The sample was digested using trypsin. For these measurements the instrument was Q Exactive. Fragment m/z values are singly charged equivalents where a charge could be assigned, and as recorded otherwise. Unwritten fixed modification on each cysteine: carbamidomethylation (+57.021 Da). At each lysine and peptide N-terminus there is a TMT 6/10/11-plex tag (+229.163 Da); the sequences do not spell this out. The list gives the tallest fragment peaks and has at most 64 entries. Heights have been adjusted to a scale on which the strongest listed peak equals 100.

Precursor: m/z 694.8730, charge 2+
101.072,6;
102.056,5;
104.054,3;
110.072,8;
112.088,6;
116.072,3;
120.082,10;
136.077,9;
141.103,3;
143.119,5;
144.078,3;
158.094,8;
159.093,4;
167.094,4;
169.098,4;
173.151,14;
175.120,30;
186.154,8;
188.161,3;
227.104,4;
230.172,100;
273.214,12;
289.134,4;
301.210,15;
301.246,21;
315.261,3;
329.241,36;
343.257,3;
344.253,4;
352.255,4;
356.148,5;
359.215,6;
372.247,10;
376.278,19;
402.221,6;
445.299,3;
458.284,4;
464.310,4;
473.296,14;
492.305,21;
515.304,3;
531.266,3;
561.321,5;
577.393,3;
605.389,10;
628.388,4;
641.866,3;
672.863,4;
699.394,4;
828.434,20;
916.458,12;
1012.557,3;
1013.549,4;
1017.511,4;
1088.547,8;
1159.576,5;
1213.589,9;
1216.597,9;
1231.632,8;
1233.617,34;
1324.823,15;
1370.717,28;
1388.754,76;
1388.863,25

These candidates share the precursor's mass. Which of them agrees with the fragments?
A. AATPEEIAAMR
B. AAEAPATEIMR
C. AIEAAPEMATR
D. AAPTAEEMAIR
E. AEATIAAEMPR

A, peptide AATPEEIAAMR. Matching the b and y ions to the spectrum gives 11 for A, 5 for B, 3 for C, 5 for D and 3 for E.

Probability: 99%
Peak annotations: 102.056 immonium E; 104.054 immonium M; 112.088 immonium R-NH3; 158.094 y1-NH3; 175.120 y1; 230.172 tag ion; 273.214 a1; 289.134 y2-NH3; 301.210 b1; 344.253 a2; 356.148 int. PEE; 372.247 b2; 445.299 a3; 473.296 b3; 561.321 y5; 699.394 b5; 828.434 b6; 916.458 y8; 1012.557 b8; 1017.511 y9; 1088.547 y10; 1388.754 p